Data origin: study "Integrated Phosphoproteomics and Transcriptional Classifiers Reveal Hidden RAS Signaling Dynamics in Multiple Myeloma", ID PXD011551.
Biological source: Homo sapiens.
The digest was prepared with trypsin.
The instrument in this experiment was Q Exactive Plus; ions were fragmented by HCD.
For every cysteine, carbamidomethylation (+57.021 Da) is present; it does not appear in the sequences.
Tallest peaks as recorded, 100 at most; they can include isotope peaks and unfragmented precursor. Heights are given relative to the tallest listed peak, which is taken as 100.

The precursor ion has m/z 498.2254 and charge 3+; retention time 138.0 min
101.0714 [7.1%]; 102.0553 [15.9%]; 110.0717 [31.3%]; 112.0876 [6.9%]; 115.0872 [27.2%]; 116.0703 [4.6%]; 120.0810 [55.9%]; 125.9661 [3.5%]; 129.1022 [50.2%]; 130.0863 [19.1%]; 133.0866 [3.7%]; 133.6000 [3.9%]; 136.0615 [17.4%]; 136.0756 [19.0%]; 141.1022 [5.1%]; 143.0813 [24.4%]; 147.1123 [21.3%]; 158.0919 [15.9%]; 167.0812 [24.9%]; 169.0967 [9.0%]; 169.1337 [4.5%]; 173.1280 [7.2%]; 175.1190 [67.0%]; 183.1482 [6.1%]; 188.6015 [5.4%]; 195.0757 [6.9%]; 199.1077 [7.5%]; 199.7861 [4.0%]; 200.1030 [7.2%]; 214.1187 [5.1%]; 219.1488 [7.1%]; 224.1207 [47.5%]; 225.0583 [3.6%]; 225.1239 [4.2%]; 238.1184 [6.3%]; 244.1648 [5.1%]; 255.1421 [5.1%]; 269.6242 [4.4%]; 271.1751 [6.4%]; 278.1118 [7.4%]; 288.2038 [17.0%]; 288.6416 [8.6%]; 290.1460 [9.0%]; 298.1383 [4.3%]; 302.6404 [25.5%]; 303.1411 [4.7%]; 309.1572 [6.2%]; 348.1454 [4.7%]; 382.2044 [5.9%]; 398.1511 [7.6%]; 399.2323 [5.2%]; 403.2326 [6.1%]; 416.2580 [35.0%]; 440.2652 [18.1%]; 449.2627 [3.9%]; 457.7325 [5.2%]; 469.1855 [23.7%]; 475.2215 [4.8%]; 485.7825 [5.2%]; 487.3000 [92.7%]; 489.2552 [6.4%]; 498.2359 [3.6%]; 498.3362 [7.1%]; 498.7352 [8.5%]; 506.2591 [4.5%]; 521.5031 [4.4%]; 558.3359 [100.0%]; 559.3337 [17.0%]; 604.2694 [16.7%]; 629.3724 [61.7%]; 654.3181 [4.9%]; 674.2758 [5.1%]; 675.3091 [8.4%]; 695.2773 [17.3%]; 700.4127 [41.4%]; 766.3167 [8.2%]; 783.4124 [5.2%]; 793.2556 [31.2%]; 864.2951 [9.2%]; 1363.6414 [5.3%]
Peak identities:
175.12 → y1
288.20 → y2
416.26 → y3
487.30 → y4
558.34 → y5
629.37 → y6
700.41 → y7
169.10 → b2
793.26 → b7
864.30 → b8
158.09 → y1-NH3
271.18 → y2-NH3
399.23 → y3-NH3
469.19 → b5-H3PO4
695.28 → b7-H3PO4
766.32 → b8-H3PO4
141.10 → a2
115.09 → internal AA-CO
143.08 → internal AA
200.10 → internal AQ
214.12 → internal AAA
298.14 → internal PEA
101.07 → immonium Q
102.06 → immonium E
112.09 → immonium R-NH3
Candidates, best first: {"APACS[+79.9663]PEAAAAQLR": "very strong, 99%"}
Modified residues: phosphorylation on S5 | Chemical formula: C58H98N19O23PS | Mass error: +0.2 ppm | Share of listed intensity explained: 52% | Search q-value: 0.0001 | Measured neutral mass: 1491.654 Da | Order not fixed by the main ion series: A1-P2, A3-E7